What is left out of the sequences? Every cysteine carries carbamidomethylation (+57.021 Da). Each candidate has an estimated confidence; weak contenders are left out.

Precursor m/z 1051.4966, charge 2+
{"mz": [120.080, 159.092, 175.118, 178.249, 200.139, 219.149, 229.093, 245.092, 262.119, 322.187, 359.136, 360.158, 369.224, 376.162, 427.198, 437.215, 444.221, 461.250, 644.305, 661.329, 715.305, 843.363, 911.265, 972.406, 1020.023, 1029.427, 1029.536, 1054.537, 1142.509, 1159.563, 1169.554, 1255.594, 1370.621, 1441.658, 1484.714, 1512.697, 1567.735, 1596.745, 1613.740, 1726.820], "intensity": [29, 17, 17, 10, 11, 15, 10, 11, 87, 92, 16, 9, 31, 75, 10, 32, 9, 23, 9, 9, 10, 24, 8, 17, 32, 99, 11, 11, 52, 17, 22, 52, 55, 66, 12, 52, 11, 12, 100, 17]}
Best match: FNNITAADLLGEQYDDFR (prob. 99%)
PTMs: none; Molecular formula: C93H136N24O32; Share of listed intensity explained: 77%; Bonds covered: 15 of 17; Stretches of unproven order: F1-N2, Y14-D15
Ions assigned: 175.118 y1 | 322.187 y2 | 437.215 y3 | 715.305 y5 | 843.363 y6 | 972.406 y7 | 1029.427 y8 | 1142.509 y9 | 1255.594 y10 | 1370.621 y11 | 1441.658 y12 | 1512.697 y13 | 1613.740 y14 | 1726.820 y15 | 262.119 b2 | 376.162 b3 | 661.329 b6 | 245.092 b2-17 | 359.136 b3-17 | 644.305 b6-17 | 229.093 internal-NN | 120.080 imm. F
Likely interfering peptide: VMELM(ox)NTVDEWIQEPPR [z=2] - 360.158 b3 | 369.224 y3 | 1054.537 y8 | 1169.554 y9

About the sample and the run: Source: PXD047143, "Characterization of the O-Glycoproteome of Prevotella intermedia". Sample species: Prevotella intermedia ATCC 25611 = DSM 20706. The sample: strain: ATCC 25611. The protein sample was treated with trypsin for digestion. Recorded on Orbitrap Fusion Lumos.